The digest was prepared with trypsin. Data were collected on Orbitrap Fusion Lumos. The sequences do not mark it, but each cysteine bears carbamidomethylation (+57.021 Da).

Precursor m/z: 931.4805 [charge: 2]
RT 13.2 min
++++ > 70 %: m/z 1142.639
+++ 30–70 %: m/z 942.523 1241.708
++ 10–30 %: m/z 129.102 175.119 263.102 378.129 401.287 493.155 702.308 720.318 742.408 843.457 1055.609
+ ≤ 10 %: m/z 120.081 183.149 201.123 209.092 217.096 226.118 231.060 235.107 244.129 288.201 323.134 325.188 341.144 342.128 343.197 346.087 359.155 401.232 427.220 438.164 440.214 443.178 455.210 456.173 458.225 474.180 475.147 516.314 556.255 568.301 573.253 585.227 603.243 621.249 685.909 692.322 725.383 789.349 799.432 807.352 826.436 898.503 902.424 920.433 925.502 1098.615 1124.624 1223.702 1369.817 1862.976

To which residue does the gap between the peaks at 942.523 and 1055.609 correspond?
The spacing comes out at 113.086. That corresponds to leucine or isoleucine (L/I), residue mass 113.084.

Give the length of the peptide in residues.
16 residues in total.

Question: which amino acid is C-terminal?
Arginine (R)

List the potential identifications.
{"FDDDKVSIVTPEDILR": "99%"}

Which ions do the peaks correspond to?
175.119: y1 +R
288.201: y2 +L
401.287: y3 +I
516.314: y4 +D
742.408: y6 +PE
843.457: y7 +T
942.523: y8 +V
1055.609: y9 +I
1142.639: y10 +S
1241.708: y11 +V
263.102: b2 +FD
378.129: b3 +D
493.155: b4 +D
621.249: b5 +K
720.318: b6 +V
807.352: b7 +S
920.433: b8 +I
725.383: y6-NH3
826.436: y7-NH3
925.502: y8-NH3
1124.624: y10-H2O
1223.702: y11-H2O
475.147: b4-H2O
603.243: b5-H2O
702.308: b6-H2O
902.424: b8-H2O
235.107: a2
692.322: a6
201.123: internal SI
231.060: internal DD
244.129: internal DK
342.128: internal PED
343.197: internal DKV
346.087: internal DDD
359.155: internal DDK
427.220: internal VTPE
443.178: internal TPED
455.210: internal PEDI
458.225: internal DDKV
474.180: internal DDDK
568.301: internal PEDIL
120.081: F immonium

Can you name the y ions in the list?
y1, y2, y3, y4, y6, y7, y8, y9, y10 and y11.

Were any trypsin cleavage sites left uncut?
The enzyme failed to cut after K5, giving a count of 1.